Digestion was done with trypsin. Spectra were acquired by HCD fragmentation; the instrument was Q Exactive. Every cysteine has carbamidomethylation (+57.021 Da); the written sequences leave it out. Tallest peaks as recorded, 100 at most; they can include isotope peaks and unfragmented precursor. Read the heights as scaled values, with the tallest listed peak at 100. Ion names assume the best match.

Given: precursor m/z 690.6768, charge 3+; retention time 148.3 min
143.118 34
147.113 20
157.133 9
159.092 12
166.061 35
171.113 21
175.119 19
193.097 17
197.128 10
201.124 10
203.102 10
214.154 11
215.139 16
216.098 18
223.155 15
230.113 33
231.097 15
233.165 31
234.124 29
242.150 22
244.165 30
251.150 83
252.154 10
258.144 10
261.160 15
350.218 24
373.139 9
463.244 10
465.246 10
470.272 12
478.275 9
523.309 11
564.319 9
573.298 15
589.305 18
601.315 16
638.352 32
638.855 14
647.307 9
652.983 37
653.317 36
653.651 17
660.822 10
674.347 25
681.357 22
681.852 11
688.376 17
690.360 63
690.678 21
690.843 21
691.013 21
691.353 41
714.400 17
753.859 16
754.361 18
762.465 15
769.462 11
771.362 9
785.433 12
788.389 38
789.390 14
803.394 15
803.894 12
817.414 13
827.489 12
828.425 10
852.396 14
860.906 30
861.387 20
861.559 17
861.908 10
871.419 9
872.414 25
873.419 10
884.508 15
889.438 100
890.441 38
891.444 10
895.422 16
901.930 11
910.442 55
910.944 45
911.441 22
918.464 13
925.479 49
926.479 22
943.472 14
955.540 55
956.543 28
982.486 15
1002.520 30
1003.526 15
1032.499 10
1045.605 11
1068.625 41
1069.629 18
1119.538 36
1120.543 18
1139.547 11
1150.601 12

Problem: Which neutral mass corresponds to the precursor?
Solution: 2069.009 Da, obtained as 3 × (m/z − 1.00728).

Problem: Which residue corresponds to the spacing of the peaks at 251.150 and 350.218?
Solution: The gap equals 99.068 and corresponds to valine (V), which has a residue mass of 99.068.

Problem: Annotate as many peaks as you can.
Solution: 147.11 y(1), 681.36 y(6), 828.43 y(7), 925.48 y(8), 463.24 y(8)++, 660.82 y(12)++, 753.86 y(13)++, 803.39 y(14)++, 860.91 y(15)++, 910.44 y(16)++, 652.98 y(17)+++, 251.15 b(2), 350.22 b(3), 465.25 b(4), 564.32 b(5), 258.14 y(2)-NH3, 852.40 y(15)-NH3++, 901.93 y(16)-NH3++, 223.16 a(2), 690.68 precursor+++, 159.09 imm(W), 252.15 b(2) iso1, 653.32 y(17)+++ iso1, 653.65 y(17)+++ iso2, 691.01 precursor+++ iso1, 691.35 precursor+++ iso2, 754.36 y(13)++ iso1, 803.89 y(14)++ iso1, 910.94 y(16)++ iso1, 911.44 y(16)++ iso2, 926.48 y(8) iso1

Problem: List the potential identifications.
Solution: IHVDVWSGNHPFFTGTQK, 99%